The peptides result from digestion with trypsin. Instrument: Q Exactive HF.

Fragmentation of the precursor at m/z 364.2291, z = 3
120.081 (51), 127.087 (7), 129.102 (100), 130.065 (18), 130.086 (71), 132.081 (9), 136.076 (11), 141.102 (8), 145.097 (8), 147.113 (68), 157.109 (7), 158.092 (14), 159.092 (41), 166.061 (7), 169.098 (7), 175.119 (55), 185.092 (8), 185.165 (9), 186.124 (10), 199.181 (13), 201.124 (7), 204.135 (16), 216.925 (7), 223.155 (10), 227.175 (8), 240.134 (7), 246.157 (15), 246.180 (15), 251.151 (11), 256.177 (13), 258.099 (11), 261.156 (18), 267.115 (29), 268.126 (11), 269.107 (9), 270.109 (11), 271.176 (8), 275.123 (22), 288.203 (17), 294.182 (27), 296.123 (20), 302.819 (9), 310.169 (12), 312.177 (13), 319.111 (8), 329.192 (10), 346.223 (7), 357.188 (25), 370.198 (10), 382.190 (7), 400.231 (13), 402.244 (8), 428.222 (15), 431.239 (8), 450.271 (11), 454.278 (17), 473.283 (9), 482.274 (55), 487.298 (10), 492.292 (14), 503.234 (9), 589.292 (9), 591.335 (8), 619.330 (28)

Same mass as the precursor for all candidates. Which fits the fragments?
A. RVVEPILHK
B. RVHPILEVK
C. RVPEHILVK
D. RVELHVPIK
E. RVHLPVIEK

The answer is C, RVPEHILVK. Matching the b and y ions to the spectrum gives 2 for A, 3 for B, 6 for C, 2 for D and 2 for E.

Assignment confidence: high, 99%
Peaks accounted for:
y(1) 147.113
y(2) 246.180
b(2) 256.177
b(4) 482.274
b(5) 619.330
b(5)^2+ 310.169
y(1)-H2O 129.102
y(1)-NH3 130.086
b(2)-NH3^2+ 120.081
a(4) 454.278
a(5) 591.335